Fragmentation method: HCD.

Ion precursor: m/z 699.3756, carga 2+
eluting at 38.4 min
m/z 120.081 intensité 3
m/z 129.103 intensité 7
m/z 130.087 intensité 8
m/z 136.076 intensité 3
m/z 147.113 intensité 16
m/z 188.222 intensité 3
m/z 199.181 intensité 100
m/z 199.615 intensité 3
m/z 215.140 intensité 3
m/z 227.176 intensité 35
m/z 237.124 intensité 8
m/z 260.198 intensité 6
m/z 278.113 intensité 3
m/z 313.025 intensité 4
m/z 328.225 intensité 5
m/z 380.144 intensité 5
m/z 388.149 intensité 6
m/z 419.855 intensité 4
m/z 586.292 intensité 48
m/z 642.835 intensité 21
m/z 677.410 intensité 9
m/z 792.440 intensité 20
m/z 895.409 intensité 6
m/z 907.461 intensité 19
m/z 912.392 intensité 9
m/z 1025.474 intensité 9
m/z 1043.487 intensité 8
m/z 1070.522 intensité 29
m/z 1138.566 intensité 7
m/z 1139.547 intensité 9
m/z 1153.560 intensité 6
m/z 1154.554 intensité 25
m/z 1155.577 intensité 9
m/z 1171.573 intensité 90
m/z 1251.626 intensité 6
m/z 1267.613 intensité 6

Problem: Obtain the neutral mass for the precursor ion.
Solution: 1396.737 Da, which is the difference m/z − 1.00728 multiplied by 2.

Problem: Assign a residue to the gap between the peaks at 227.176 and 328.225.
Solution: gap=101.049; residue=threonine (T); residue mass=101.048

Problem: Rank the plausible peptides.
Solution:
- LITYDDRFNLK - 99%

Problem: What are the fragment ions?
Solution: 147.113 y(1), 260.198 y(2), 677.410 y(5), 792.440 y(6), 907.461 y(7), 1070.522 y(8), 1171.573 y(9), 586.292 y(9)++, 642.835 y(10)++, 227.176 b(2), 328.225 b(3), 1138.566 b(9), 1251.626 b(10), 129.103 y(1)-H2O, 130.087 y(1)-NH3, 1153.560 y(9)-H2O, 1154.554 y(9)-NH3, 1267.613 y(10)-NH3, 199.181 a(2), 215.140 int IT, 380.144 int TYD, 120.081 immonium F, 136.076 immonium Y

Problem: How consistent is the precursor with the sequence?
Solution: The theoretical m/z is 699.3748, which gives an error of +1.1 ppm.

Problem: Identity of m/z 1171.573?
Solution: At m/z 1171.573: y(9), corresponding to the last 9 residues (TYDDRFNLK), charge 1+.

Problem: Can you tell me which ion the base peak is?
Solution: The peak at m/z 199.181 is assigned to a(2), which represents the first 2 residues (LI), charge 1+, minus CO.